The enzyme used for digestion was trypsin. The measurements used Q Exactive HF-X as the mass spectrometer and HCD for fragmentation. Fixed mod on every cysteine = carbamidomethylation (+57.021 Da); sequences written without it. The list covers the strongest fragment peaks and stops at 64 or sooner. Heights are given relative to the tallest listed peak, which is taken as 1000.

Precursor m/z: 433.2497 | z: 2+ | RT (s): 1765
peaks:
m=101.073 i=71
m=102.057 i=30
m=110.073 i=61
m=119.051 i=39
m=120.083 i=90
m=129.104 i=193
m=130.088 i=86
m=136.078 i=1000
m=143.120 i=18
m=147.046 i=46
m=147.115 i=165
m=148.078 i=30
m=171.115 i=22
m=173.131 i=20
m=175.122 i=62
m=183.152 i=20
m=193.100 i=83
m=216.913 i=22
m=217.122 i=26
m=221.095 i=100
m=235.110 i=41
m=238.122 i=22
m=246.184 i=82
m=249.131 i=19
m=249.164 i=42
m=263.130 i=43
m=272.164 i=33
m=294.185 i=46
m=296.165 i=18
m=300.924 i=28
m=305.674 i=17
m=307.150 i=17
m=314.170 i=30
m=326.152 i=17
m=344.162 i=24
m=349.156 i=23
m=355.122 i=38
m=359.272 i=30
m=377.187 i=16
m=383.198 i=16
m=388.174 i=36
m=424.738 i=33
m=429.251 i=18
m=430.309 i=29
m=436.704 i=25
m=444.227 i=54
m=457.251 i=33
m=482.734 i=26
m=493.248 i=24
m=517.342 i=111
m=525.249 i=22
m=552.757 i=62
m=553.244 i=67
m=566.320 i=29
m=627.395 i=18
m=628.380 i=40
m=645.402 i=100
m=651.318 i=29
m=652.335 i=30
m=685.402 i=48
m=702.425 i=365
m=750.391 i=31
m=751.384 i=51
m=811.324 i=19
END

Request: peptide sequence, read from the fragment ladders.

Precursor m/z 433.2497 at 2+ works out to 864.485 Da neutral mass.

y ladder as read from the C-terminus, with water plus a proton (19.018) as the base:
y1 147.115: +128.097 = K
y2 246.184: +99.069 = V
y3 359.272: +113.088 = L/I
y4 430.309: +71.037 = A
y5 517.342: +87.033 = S
y6 645.402: +128.060 = Q
y7 702.425: +57.023 = G
From the last y ion to the whole peptide (MH+): 163.07 = Y

The b ladder begins at 1.007 (a proton) and is read from the N-terminus:
b2 221.095: +220.088 = maybe G + Y; order not shown
b3 349.156: +128.061 = Q

The spectrum matches YGQSAIVK, whose calculated mass is 864.471 Da. Note that the steps do not separate L from I.

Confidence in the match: confident
Interpreted peaks: {"147.115": "y1", "246.184": "y2", "359.272": "y3", "430.309": "y4", "517.342": "y5", "645.402": "y6", "702.425": "y7", "221.095": "b2", "349.156": "b3", "129.104": "y1-H2O", "130.088": "y1-NH3", "627.395": "y6-H2O", "628.380": "y6-NH3", "685.402": "y7-NH3", "193.100": "a2", "424.738": "precursor-NH3²⁺", "272.164": "int. SAI", "344.162": "int. GQSA", "101.073": "imm. Q", "136.078": "imm. Y"}